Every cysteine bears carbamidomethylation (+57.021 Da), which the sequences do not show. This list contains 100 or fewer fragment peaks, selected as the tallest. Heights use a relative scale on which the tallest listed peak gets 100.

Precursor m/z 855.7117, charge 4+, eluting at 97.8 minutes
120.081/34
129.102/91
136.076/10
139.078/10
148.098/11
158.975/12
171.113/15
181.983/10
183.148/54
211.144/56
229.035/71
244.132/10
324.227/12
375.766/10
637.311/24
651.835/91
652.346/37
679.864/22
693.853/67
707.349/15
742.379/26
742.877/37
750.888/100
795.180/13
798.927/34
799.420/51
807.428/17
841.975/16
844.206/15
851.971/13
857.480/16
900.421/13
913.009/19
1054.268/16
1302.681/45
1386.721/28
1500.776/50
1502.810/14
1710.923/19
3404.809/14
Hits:
1. KLTQDSRMESPIPILPLPTPDAETEKLIRM [good]
Modifications: none | Chemical formula: C150H255N39O47S2 | Monoisotopic mass: 3418.8204 Da | Bond coverage: 8 of 29 | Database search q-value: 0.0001 | From protein: Septin-5 (SEPTIN5, Q99719) | Residues: 318-347 | Precursor neutral mass: 3418.818 Da | Order not fixed by the main ion series: K1-P11, P18-T19, P20-M30
Annotation: y11 = 1302.681; y11 2+ = 651.835; y13 = 1500.776; y13 2+ = 750.888; y14 2+ = 807.428; y15 = 1710.923; b11 2+ = 637.311; b12 = 1386.721; b12 2+ = 693.853; b13 2+ = 742.379; b14 2+ = 798.927; internal PI-CO = 183.148; internal PI = 211.144; internal IPI = 324.227; b13 2+ 13C = 742.877

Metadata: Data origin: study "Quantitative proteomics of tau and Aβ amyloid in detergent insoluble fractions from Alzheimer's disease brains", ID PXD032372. The sample originates from Homo sapiens. Experimental condition: material: frontal cortex; clinical group: Alzheimer's disease. The proteins had been digested by Lys-N. Instrument and fragmentation method: Orbitrap Eclipse, HCD.